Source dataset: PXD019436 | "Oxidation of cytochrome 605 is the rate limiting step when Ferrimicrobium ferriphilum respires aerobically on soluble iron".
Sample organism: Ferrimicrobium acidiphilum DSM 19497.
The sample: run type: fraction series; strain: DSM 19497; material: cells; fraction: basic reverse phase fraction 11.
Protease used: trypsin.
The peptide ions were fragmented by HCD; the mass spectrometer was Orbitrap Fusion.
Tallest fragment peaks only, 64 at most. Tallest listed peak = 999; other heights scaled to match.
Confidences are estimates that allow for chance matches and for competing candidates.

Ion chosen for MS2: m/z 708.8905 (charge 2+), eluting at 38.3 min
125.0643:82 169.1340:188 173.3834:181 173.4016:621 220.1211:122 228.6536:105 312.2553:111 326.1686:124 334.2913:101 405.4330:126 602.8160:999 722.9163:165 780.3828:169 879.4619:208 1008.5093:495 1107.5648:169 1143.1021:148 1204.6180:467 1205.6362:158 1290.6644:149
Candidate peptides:
- VIPVEVTIFEDR 90%
Modifications: none
Elemental formula: C65H105N15O20
Calculated monoisotopic mass: 1415.7660 Da
Mass error: +0.3 ppm
Bonds covered: 5 of 11
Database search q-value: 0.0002
Fragment matches:
mz,ion
326.1686,internal PVE
602.8160,y10++
780.3828,y6
879.4619,y7
1008.5093,y8
1107.5648,y9
1204.6180,y10